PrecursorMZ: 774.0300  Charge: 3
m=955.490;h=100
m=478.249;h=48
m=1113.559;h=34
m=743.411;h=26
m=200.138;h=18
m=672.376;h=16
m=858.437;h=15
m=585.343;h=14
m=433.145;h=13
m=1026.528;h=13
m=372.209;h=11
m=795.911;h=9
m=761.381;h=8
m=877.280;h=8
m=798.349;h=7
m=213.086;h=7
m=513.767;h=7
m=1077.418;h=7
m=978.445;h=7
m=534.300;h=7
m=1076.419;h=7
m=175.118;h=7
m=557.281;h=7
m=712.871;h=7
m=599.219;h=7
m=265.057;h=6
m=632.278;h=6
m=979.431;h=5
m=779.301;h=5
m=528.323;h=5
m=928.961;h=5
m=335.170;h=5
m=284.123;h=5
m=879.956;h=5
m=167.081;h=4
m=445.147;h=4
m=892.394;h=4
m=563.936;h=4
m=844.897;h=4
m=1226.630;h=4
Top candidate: AKPS(+79.97)PAPS(+79.97)PTISAPDASGPQKR (very strong, 99%)
Mods: phosphorylation on S4 and phosphorylation on S8 | Theoretical neutral mass: 2319.0661 Da | Error: +0.9 ppm | Backbone bonds with an ion: 12 of 21 | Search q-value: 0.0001
Interpreted peaks: 955.49 = y9; 478.25 = y9^2; 1113.56 = y11; 743.41 = y7; 200.14 = b2; 672.38 = y6; 858.44 = y8; 585.34 = y5; 433.15 = internal PS(+79.97)PA; 1026.53 = y10; 372.21 = y7^2; 795.91 = y16-98^2; 798.35 = b8-98; 213.09 = internal PD; 513.77 = y10^2; 1077.42 = b10-18 iso1; 534.30 = b6-98; 1076.42 = b10-18; 175.12 = y1; 557.28 = y11^2; 712.87 = y14^2; 265.06 = internal PS(+79.97); 632.28 = b6; 528.32 = y4; 284.12 = internal APD; 879.96 = y18-98^2; 844.90 = y16^2

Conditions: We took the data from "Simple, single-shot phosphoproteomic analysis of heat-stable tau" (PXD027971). The study's record names Macaca mulatta and Rattus norvegicus. Digestion enzyme: trypsin. Instrument: Q Exactive.